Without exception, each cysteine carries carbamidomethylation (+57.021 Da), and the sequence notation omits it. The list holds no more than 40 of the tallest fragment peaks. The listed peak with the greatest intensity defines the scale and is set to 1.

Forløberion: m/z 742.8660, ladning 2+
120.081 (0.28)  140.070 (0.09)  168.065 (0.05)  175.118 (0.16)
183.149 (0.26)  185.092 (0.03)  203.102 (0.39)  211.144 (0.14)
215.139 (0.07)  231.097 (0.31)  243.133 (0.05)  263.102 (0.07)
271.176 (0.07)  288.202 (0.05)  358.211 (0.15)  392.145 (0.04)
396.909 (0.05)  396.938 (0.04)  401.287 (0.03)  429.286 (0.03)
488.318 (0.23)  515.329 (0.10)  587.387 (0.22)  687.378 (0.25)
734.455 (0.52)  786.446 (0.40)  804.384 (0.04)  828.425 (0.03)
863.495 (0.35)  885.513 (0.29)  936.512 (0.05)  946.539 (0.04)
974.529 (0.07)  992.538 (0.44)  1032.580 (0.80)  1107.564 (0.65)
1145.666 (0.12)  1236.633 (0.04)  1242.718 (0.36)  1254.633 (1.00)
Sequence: TEFDEEFVSLLR, probability 0.99
Modifications: none
Formula: C67H101N15O23
Calculated mass: 1483.7195 Da
Mass error: -1.4 ppm
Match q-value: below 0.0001
Source protein: Putative endophilin B1 (A0A3Q0KS21)
Protein positions: 29-40
Neutral mass: 1483.717 Da
Marked peaks: 175.118 y1+, 288.202 y2+, 401.287 y3+, 488.318 y4+, 587.387 y5+, 734.455 y6+, 863.495 y7+, 992.538 y8+, 1107.564 y9+, 1254.633 y10+, 231.097 b2+, 271.176 y2-NH3+, 974.529 y8-H2O+, 1236.633 y10-H2O+, 203.102 a2+, 263.102 internal-FD, 392.145 internal-EFD, 120.081 imm F

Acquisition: Sampled organism(s): Schistosoma mansoni. Recorded for this sample: material: esophageal fragment of adult worm; time: adult, 45 days after mouse infection. Enzyme used for proteolysis: trypsin. The peptides were measured on Q Exactive HF.